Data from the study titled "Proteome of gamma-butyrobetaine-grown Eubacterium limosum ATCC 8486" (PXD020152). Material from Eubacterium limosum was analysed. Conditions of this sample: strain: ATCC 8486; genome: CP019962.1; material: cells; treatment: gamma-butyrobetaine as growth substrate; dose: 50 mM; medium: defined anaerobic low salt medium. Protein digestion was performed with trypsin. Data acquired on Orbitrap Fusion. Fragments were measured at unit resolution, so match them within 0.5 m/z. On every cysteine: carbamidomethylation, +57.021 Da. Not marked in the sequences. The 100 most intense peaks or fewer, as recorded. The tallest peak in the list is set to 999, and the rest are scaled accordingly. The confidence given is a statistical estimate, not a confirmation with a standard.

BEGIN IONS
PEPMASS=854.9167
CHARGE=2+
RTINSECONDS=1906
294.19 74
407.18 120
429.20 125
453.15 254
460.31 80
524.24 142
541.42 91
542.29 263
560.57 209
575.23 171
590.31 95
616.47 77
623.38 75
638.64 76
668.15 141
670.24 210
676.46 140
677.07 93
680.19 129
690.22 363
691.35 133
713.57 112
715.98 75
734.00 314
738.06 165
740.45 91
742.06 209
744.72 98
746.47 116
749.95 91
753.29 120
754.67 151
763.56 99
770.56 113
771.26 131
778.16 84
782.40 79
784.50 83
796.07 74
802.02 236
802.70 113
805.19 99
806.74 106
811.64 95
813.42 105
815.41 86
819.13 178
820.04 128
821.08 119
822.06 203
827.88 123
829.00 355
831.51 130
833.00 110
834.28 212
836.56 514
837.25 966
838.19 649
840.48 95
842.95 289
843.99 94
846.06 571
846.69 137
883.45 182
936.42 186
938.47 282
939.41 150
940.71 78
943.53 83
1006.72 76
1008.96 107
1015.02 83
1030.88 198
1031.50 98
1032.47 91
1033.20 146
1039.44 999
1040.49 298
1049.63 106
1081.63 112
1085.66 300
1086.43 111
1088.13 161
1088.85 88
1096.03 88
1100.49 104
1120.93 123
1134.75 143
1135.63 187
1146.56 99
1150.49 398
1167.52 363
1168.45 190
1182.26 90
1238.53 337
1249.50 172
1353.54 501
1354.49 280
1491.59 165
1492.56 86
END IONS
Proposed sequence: ELLDAQTTFDDEIAK
Conf.: high, 99%
PTMs: none
Calculated mass: 1707.8203 Da
Mass error: -0.9 ppm
Explained intensity: 47%
Backbone bonds with an ion: 11 of 14
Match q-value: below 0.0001
Precursor neutral mass: 1707.819 Da
Matched peaks: y9 = 1039.44; y7 = 837.25; y7 13C = 838.19; parent-H2O 2+ = 846.06; y12 = 1353.54; y10-NH3 = 1150.49; y6 = 690.22; y10 = 1167.52; y11 = 1238.53; y13 2+ = 734.00; y9 13C = 1040.49; y8 = 938.47; y12 13C = 1354.49; b5 = 542.29; b4-H2O = 453.15; b6 = 670.24; y10 13C = 1168.45; b11 = 1249.50; y5 = 575.23; b13 = 1491.59; y8 13C = 939.41; b5-H2O = 524.24; y6 13C = 691.35; b7 = 771.26; b7-H2O = 753.29; b13 13C = 1492.56; y4 = 460.31